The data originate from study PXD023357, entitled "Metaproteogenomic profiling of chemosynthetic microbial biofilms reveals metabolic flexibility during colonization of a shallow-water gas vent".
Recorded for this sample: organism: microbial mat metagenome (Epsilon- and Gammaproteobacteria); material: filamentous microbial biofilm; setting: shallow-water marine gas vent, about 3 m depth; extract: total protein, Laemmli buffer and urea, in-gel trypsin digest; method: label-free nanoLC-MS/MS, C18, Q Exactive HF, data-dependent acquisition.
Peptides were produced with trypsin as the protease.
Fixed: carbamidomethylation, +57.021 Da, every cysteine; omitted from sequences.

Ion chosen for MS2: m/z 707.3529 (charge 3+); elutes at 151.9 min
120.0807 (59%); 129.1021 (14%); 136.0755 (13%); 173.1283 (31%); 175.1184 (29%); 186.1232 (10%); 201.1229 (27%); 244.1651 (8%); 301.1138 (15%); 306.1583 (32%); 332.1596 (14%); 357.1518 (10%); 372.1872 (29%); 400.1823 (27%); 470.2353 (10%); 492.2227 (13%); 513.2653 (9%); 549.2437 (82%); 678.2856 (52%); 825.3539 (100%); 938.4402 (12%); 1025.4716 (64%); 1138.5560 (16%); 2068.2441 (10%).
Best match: ADNVIQNNLLSIFEGGEMR
Assignment confidence: firm, 99%
Elemental formula: C90H146N26O31S; Calculated mass: 2119.0368 Da; Mass error: +0.0 ppm; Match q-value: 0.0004
Explained peaks:
120.0807 (59%) [immonium F]; 129.1021 (14%) [?]; 136.0755 (13%) [?]; 173.1283 (31%) [int LS-CO]; 175.1184 (29%) [y1]; 186.1232 (10%) [?]; 201.1229 (27%) [int LS]; 244.1651 (8%) [?]; 301.1138 (15%) [b3]; 306.1583 (32%) [y2]; 332.1596 (14%) [?]; 357.1518 (10%) [int QNN]; 372.1872 (29%) [a4]; 400.1823 (27%) [b4]; 470.2353 (10%) [int IQNN]; 492.2227 (13%) [y4]; 513.2653 (9%) [b5]; 549.2437 (82%) [y5]; 678.2856 (52%) [y6]; 825.3539 (100%) [y7]; 938.4402 (12%) [y8]; 1025.4716 (64%) [y9]; 1138.5560 (16%) [y10]; 2068.2441 (10%) [?].